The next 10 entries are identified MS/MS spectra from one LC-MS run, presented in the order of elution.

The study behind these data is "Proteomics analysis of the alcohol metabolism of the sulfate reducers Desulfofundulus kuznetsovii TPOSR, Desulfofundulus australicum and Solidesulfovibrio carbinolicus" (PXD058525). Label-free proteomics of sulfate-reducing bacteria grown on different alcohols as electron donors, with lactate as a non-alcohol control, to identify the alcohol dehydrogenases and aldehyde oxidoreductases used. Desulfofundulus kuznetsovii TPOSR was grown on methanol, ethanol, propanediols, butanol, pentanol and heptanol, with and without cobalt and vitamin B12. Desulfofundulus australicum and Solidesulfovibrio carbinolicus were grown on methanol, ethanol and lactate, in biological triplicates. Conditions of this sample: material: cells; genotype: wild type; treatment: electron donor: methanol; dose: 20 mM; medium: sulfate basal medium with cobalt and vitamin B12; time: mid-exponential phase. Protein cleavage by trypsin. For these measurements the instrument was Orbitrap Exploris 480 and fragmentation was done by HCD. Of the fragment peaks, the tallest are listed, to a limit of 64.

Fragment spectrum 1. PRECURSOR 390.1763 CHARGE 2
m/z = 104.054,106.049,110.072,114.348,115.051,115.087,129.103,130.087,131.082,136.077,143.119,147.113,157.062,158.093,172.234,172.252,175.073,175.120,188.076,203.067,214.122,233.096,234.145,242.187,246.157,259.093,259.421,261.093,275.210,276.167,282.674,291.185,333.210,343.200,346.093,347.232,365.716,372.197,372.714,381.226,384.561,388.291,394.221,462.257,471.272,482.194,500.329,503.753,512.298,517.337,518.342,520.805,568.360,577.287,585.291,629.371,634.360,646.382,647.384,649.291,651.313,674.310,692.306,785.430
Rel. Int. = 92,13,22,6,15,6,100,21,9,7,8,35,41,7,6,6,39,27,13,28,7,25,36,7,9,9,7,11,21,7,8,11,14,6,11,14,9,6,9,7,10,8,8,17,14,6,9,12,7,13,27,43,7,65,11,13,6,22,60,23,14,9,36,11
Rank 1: SDDDLSK (0.99)
Annotation: 147.113 -> y1; 234.145 -> y2; 347.232 -> y3; 462.257 -> y4; 577.287 -> y5; 692.306 -> y6; 203.067 -> b2; 129.103 -> y1-H2O; 130.087 -> y1-NH3; 674.310 -> y6-H2O; 175.073 -> a2

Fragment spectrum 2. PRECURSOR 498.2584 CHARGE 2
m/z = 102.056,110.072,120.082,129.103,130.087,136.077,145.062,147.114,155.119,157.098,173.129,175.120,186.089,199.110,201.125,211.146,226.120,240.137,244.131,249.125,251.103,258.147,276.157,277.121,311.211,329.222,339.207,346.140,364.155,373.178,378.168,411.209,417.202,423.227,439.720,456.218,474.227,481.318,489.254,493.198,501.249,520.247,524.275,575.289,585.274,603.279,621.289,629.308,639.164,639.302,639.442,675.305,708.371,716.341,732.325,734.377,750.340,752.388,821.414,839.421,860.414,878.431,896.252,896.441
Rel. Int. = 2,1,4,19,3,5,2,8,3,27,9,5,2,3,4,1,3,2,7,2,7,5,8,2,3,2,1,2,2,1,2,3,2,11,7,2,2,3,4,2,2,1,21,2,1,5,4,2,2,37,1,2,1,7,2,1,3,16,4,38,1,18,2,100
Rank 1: VGSLDTFEK (0.99)
Annotation: 147.114 -> y1; 276.157 -> y2; 423.227 -> y3; 524.275 -> y4; 639.302 -> y5; 752.388 -> y6; 839.421 -> y7; 896.441 -> y8; 157.098 -> b2; 244.131 -> b3; 130.087 -> y1-NH3; 258.147 -> y2-H2O; 621.289 -> y5-H2O; 734.377 -> y6-H2O; 821.414 -> y7-H2O; 411.209 -> y7-H2O++; 878.431 -> y8-H2O; 439.720 -> y8-H2O++; 226.120 -> b3-H2O; 339.207 -> b4-H2O; 129.103 -> a2; 489.254 -> prec-H2O++; 145.062 -> int(GS); 173.129 -> int(SL-CO); 201.125 -> int(SL); 249.125 -> int(TF); 277.121 -> int(FE); 346.140 -> int(DTF-H2O); 364.155 -> int(DTF); 378.168 -> int(TFE); 417.202 -> int(SLDT); 493.198 -> int(DTFE); 102.056 -> E immonium; 120.082 -> F immonium

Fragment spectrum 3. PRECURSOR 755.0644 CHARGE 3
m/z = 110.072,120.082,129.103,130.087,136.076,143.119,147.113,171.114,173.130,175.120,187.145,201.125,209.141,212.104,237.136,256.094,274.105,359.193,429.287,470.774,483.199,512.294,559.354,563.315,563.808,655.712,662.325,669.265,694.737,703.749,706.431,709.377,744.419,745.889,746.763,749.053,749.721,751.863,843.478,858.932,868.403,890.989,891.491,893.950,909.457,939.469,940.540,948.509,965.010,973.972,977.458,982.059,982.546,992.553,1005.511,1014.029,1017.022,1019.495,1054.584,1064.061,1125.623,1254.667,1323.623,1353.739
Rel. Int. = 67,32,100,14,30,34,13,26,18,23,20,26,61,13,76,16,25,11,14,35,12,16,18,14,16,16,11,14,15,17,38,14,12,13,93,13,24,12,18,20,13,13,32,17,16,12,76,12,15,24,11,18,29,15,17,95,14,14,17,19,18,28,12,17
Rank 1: HVMDGEKLVEANPHFVTALR (0.99)
Annotation: 175.120 -> y1; 559.354 -> y5; 706.431 -> y6; 843.478 -> y7; 940.540 -> y8; 470.774 -> y8++; 1054.584 -> y9; 1125.623 -> y10; 563.315 -> y10++; 1254.667 -> y11; 1353.739 -> y12; 890.989 -> y16++; 948.509 -> y17++; 1014.029 -> y18++; 709.377 -> y19+++; 237.136 -> b2; 483.199 -> b4; 669.265 -> b6; 662.325 -> b12++; 1005.511 -> y18-NH3++; 209.141 -> a2; 749.053 -> prec-H2O+++; 173.130 -> int(VT-CO); 201.125 -> int(VT); 212.104 -> int(NP); 110.072 -> H immonium; 120.082 -> F immonium

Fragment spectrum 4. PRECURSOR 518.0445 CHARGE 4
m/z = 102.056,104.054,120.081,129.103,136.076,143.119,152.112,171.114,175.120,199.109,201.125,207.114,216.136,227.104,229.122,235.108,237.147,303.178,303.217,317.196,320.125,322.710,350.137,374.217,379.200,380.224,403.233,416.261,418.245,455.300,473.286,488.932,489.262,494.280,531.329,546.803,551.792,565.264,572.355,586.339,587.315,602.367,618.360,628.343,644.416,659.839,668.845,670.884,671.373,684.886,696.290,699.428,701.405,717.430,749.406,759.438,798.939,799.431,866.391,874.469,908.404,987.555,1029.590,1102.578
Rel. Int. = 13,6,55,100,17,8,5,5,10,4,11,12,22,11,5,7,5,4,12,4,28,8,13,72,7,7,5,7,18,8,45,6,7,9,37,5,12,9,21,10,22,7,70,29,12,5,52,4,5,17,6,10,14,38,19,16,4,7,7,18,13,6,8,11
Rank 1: KALAAMLSKDPEIEVVGAAR (0.99)
Annotation: 175.120 -> y1; 317.196 -> y3; 374.217 -> y4; 473.286 -> y5; 237.147 -> y5++; 572.355 -> y6; 701.405 -> y7; 455.300 -> b5; 586.339 -> b6; 699.428 -> b7; 1029.590 -> b10; 628.343 -> b12++; 684.886 -> b13++; 749.406 -> b14++; 798.939 -> b15++; 799.431 -> y15-NH3++; 102.056 -> E immonium; 104.054 -> M immonium
Apparently also in the isolation window: SKYADLDDLLDRK, charge 3, m/z 517.94; its peaks: 216.136 -> b2; 303.217 -> y2; 379.200 -> b3; 418.245 -> y3; 531.329 -> y4; 565.264 -> b5; 644.416 -> y5; 759.438 -> y6; 874.469 -> y7; 908.404 -> b8; 987.555 -> y8; 1102.578 -> y9

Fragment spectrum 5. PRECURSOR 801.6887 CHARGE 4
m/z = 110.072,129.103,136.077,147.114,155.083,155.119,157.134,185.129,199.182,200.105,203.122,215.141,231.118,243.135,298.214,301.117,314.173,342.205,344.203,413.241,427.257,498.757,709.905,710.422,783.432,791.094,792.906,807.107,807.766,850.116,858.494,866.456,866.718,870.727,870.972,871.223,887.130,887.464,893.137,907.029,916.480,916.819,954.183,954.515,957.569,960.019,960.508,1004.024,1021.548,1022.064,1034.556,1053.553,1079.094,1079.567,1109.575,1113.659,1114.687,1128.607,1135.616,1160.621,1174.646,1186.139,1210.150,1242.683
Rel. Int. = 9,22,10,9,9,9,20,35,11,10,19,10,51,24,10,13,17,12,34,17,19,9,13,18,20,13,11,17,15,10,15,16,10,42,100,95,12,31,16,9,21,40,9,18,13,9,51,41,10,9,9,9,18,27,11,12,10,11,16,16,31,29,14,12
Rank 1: VMIIAQEAPNAFATGRDPAHGVVAVTEGILR (0.90)
Annotation: 858.494 -> y8; 957.569 -> y9; 1113.659 -> y11; 709.905 -> y14++; 960.019 -> y19++; 1174.646 -> y23++; 783.432 -> y23+++; 1210.150 -> y24++; 807.107 -> y24+++; 850.116 -> y25+++; 916.480 -> y27+++; 954.183 -> y28+++; 231.118 -> b2; 344.203 -> b3; 203.122 -> a2; 298.214 -> int(IIA); 413.241 -> int(EGIL); 110.072 -> H immonium; 916.819 -> y27+++ 13C; 954.515 -> y28+++ 13C

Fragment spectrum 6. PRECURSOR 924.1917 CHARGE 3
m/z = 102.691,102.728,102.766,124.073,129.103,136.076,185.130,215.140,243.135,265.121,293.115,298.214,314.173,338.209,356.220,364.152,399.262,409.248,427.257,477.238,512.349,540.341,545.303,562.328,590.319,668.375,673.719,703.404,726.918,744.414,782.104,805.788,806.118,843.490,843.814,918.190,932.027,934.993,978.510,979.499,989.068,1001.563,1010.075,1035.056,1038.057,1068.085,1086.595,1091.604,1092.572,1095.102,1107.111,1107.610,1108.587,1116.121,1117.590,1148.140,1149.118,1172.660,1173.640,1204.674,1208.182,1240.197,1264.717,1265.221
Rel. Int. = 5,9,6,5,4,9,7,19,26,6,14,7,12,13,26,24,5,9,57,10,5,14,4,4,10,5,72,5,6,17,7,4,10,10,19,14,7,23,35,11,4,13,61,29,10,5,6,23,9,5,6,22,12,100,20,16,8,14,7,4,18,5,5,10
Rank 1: EIIALPDPVGAIESMRPRPNGLLVGR (0.90)
Annotation: 726.918 -> y13++; 1010.075 -> y19++; 1116.121 -> y21++; 1172.660 -> y22++; 1208.182 -> y23++; 805.788 -> y23+++; 1264.717 -> y24++; 243.135 -> b2; 356.220 -> b3; 427.257 -> b4; 540.341 -> b5; 1107.610 -> b21++; 1001.563 -> y19-NH3++; 1107.111 -> y21-H2O++; 338.209 -> b3-H2O; 409.248 -> b4-H2O; 215.140 -> a2; 399.262 -> a4; 512.349 -> a5; 918.190 -> prec-H2O+++; 185.130 -> int(IA); 298.214 -> int(IIA); 314.173 -> int(AIE); 806.118 -> y23+++ 13C; 1265.221 -> y24++ 13C

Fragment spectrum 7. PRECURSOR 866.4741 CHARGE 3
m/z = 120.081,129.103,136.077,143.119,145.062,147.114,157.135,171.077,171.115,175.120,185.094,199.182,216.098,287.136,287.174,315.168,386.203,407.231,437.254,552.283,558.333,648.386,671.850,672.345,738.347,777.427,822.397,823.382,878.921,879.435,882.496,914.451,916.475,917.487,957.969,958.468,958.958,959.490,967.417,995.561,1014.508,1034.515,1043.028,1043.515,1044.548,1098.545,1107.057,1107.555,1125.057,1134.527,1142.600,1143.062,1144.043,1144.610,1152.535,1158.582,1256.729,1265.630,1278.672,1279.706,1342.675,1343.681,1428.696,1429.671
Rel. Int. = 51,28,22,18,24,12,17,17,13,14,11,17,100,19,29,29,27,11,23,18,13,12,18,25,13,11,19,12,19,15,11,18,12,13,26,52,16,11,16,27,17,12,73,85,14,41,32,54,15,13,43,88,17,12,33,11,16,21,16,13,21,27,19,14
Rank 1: IISEKPDVLFIPSYFAEGAIIM(+15.99)K (0.90)
Annotation: 147.114 -> y1; 407.231 -> y3; 648.386 -> y6; 777.427 -> y7; 1158.582 -> y10; 1342.675 -> y12; 671.850 -> y12++; 1142.600 -> y20++; 882.496 -> b8; 995.561 -> b9; 129.103 -> y1-H2O; 1278.672 -> y12-CH4SO; 199.182 -> a2; 120.081 -> F immonium; 136.077 -> Y immonium; 1343.681 -> y12 13C
Apparently also in the isolation window: SGAVAQGLSAINTYLGKNDADDYVR, charge 3, m/z 866.77; its peaks: 145.062 -> b2; 175.120 -> y1; 216.098 -> b3; 315.168 -> b4; 386.203 -> b5; 437.254 -> y3; 552.283 -> y4; 738.347 -> y6; 967.417 -> y8; 1152.535 -> y10

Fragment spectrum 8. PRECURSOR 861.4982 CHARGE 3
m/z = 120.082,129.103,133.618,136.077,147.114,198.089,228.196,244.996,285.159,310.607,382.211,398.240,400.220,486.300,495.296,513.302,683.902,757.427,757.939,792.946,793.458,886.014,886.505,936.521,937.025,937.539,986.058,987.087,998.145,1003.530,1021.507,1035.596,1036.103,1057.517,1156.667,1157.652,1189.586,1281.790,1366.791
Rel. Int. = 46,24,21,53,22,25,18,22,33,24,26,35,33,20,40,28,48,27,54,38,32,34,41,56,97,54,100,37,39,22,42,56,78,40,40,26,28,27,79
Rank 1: ALNTLVVTSVAFPLPVLRAEAAMAK (0.90)
Annotation: 147.114 -> y1; 1156.667 -> y11; 1366.791 -> y13; 683.902 -> y13++; 757.427 -> y14++; 792.946 -> y15++; 886.014 -> y17++; 936.521 -> y18++; 986.058 -> y19++; 1035.596 -> y20++; 400.220 -> b4; 513.302 -> b5; 129.103 -> y1-H2O; 382.211 -> b4-H2O; 495.296 -> b5-H2O; 120.082 -> F immonium; 937.025 -> y18++ 13C; 1036.103 -> y20++ 13C

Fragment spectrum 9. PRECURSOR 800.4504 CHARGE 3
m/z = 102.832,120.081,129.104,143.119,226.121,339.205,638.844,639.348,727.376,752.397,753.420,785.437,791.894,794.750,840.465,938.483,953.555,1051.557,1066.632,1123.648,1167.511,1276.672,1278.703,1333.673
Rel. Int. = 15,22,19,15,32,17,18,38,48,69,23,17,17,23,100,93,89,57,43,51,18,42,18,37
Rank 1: NRVEDLLILGPQLWTEALYR (0.90)
Annotation: 752.397 -> y6; 938.483 -> y7; 1051.557 -> y8; 1276.672 -> y10; 638.844 -> y10++; 1333.673 -> y11; 727.376 -> b6; 840.465 -> b7; 953.555 -> b8; 1066.632 -> b9; 1123.648 -> b10; 794.750 -> prec-NH3+++; 226.121 -> int(PQ); 339.205 -> int(PQL)

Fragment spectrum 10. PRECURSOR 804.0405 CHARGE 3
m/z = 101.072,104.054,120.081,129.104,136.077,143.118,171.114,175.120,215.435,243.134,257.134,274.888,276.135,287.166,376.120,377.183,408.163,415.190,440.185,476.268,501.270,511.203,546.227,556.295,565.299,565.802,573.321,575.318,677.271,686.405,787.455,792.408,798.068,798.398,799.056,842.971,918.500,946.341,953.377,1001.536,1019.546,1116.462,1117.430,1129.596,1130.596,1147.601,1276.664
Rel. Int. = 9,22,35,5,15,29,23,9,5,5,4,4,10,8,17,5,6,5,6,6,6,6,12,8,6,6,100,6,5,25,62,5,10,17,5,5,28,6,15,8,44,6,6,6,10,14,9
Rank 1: AVMDEMFEYFQTMTLPAMVR (0.99)
Annotation: 175.120 -> y1; 476.268 -> y4; 573.321 -> y5; 287.166 -> y5++; 686.405 -> y6; 787.455 -> y7; 918.500 -> y8; 1019.546 -> y9; 1147.601 -> y10; 171.114 -> b2; 546.227 -> b5; 677.271 -> b6; 953.377 -> b8; 556.295 -> y5-NH3; 1001.536 -> y9-H2O; 501.270 -> y9-H2O++; 1129.596 -> y10-H2O; 565.299 -> y10-H2O++; 1276.664 -> y11-H2O; 143.118 -> a2; 276.135 -> int(FQ); 376.120 -> int(MDE); 377.183 -> int(FQT); 408.163 -> int(EMF); 440.185 -> int(FEY); 101.072 -> Q immonium; 104.054 -> M immonium; 120.081 -> F immonium; 136.077 -> Y immonium; 565.802 -> y10-H2O++ 13C